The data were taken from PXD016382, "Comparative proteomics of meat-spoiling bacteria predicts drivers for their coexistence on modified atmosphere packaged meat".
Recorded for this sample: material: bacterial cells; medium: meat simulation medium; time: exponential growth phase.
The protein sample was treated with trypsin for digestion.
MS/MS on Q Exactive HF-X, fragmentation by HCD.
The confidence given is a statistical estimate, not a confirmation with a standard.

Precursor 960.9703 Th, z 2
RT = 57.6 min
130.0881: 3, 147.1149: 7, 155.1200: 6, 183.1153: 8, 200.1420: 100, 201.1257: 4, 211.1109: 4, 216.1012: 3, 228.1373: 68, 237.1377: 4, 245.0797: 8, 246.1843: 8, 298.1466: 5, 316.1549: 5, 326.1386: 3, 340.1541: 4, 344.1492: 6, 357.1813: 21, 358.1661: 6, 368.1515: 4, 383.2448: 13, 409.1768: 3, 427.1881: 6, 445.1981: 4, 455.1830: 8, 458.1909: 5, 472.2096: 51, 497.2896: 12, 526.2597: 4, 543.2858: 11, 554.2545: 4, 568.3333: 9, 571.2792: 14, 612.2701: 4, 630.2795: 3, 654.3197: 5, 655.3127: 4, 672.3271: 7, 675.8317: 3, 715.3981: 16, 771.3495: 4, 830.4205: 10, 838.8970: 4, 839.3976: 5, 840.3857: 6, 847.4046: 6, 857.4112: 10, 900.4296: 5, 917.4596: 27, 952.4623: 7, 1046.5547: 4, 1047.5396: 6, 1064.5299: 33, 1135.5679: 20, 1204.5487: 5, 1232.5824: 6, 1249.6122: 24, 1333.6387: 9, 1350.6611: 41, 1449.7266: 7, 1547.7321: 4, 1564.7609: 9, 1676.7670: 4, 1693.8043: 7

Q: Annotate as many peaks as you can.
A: 130.09 is y1-NH3; 147.11 is y1; 183.12 is int. VT-H2O; 200.14 is a2; 201.13 is int. VT; 211.11 is b2-NH3; 216.10 is int. TN; 228.14 is b2; 237.14 is int. HV; 245.08 is int. ED; 246.18 is y2; 316.15 is int. DVT; 326.14 is int. EDV-H2O; 340.15 is b3-NH3; 344.15 is int. EDV; 357.18 is b3; 358.17 is int. IED; 383.24 is y3; 445.20 is int. EDVT; 455.18 is b4-NH3; 472.21 is b4; 497.29 is y4; 543.29 is a5; 554.25 is b5-NH3; 568.33 is y5; 571.28 is b5; 654.32 is b6-H2O; 672.33 is b6; 675.83 is y12²⁺; 715.40 is y6; 830.42 is y7; 838.90 is y15-NH3²⁺; 839.40 is b8-H2O; 840.39 is b8-NH3; 847.40 is y15²⁺; 857.41 is b8; 900.43 is y8-NH3; 917.46 is y8; 952.46 is p-NH3²⁺; 1064.53 is y9; 1135.57 is y10; 1232.58 is y11-NH3; 1249.61 is y11; 1333.64 is y12-NH3; 1350.66 is y12; 1449.73 is y13; 1547.73 is y14-NH3; 1564.76 is y14; 1676.77 is y15-NH3; 1693.80 is y15

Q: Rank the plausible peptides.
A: NIEDVTNAFSDFANHVK, confident

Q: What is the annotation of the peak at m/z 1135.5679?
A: At m/z 1135.5679: y10, corresponding to the last 10 residues (AFSDFANHVK), charge 1+.

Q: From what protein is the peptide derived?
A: UDP-N-acetylmuramate--L-alanine ligase (murC, A0ABM9V1Q2, Leuconostoc gasicomitatum), residues 184 to 200.

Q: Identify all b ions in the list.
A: b2, b3, b4, b5, b6 and b8.